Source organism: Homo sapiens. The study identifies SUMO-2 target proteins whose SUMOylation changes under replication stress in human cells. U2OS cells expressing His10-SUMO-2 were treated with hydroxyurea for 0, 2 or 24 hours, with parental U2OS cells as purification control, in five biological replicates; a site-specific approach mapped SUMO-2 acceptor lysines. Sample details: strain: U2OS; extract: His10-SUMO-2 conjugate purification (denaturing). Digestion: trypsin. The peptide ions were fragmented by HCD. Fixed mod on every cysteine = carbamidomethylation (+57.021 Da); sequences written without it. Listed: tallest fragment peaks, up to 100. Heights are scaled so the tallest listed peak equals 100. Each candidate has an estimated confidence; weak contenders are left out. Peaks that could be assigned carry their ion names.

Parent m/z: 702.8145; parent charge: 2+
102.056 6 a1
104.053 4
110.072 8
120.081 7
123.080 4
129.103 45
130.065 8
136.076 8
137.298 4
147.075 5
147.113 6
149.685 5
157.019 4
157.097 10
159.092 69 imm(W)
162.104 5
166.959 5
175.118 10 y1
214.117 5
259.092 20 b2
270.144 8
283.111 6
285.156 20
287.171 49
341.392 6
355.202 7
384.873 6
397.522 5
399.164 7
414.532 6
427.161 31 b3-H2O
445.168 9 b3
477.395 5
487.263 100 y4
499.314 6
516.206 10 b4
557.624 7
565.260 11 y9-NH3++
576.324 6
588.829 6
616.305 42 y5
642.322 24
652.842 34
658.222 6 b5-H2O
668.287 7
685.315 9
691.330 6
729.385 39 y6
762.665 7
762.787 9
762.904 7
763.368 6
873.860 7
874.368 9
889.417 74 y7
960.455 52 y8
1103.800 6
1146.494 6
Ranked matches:
1. EEWACLEPSQR | very strong
Calculated monoisotopic mass: 1403.6140 Da; Backbone bonds with an ion: 7 of 10; Species: Homo sapiens; Residues the ladder does not order: P8-Q10